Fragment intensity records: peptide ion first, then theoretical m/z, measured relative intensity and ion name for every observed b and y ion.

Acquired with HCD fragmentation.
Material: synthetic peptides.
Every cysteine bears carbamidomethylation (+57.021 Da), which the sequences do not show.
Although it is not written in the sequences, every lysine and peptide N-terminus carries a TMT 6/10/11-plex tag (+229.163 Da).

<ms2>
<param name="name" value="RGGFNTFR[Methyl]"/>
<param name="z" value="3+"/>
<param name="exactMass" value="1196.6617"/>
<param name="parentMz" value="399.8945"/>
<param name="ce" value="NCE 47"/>
<MZ>189.135 193.639 222.150 250.661 324.195 336.203 381.216 437.251 500.314 551.294 647.383 698.362 761.426 812.405</MZ>
<int>1.000 0.040 0.050 0.140 0.100 0.250 0.290 0.170 0.040 0.130 0.060 0.030 0.070 0.100</int>
<ann>"y1" "b1(2+)" "b2(2+)" "b3(2+)" "b4(2+)" "y2" "b5(2+)" "y3" "b3" "y4" "b4" "y5" "b5" "y7"</ann>
</ms2>

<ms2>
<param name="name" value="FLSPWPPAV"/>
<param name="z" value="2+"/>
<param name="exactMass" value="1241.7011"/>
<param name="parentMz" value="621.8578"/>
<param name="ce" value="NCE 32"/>
<MZ>189.123 286.176 377.239 383.229 490.323 577.355 674.407 860.487</MZ>
<int>0.020 0.190 0.060 1.000 0.090 0.300 0.030 0.610</int>
<ann>"y2" "y3" "b1" "y4" "b2" "b3" "b4" "b5"</ann>
</ms2>

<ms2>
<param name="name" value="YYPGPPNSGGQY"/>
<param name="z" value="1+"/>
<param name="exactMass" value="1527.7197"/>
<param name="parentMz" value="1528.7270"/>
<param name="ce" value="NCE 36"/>
<MZ>310.140 393.234 511.215 556.297 625.258 653.350 710.371 722.310 807.424 819.363 876.385 973.437 1018.520 1136.501 1219.594</MZ>
<int>0.020 1.000 0.010 0.810 0.020 0.090 0.380 0.270 0.030 0.890 0.090 0.240 0.040 0.030 0.020</int>
<ann>"y2" "b1" "y5" "b2" "y6" "b3" "b4" "y7" "b5" "y8" "y9" "y10" "b7" "y11" "b10"</ann>
</ms2>

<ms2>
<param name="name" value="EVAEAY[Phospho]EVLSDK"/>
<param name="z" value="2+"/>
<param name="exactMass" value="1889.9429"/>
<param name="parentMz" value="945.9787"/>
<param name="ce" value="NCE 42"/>
<MZ>359.213 376.276 458.281 491.303 529.318 578.335 658.361 691.419 729.398 790.487 919.530 972.428 1101.470 1162.559 1200.539 1313.623</MZ>
<int>1.000 0.850 0.520 0.130 0.400 0.270 0.430 0.200 0.250 0.090 0.040 0.110 0.100 0.020 0.060 0.020</int>
<ann>"b1" "y1" "b2" "y2" "b3" "y3" "b4" "y4" "b5" "y5" "y6" "b6" "b7" "y7" "b8" "b9"</ann>
</ms2>

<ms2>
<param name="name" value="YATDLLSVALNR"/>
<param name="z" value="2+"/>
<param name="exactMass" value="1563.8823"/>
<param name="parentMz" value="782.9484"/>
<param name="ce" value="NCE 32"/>
<MZ>175.119 393.234 402.246 464.271 473.283 565.318 572.352 659.383 680.345 772.468 793.429 885.552 906.513 993.545 1000.579 1092.614 1101.626 1163.651 1172.663 1276.735 1390.778</MZ>
<int>0.640 0.520 0.100 0.320 0.080 0.140 0.100 0.200 1.000 0.160 0.320 0.940 0.360 0.380 0.200 0.160 0.300 0.340 0.660 0.120 0.240</int>
<ann>"y1" "b1" "y3" "b2" "y4" "b3" "y5" "y6" "b4" "y7" "b5" "y8" "b6" "b7" "y9" "b8" "y10" "b9" "y11" "b10" "b11"</ann>
</ms2>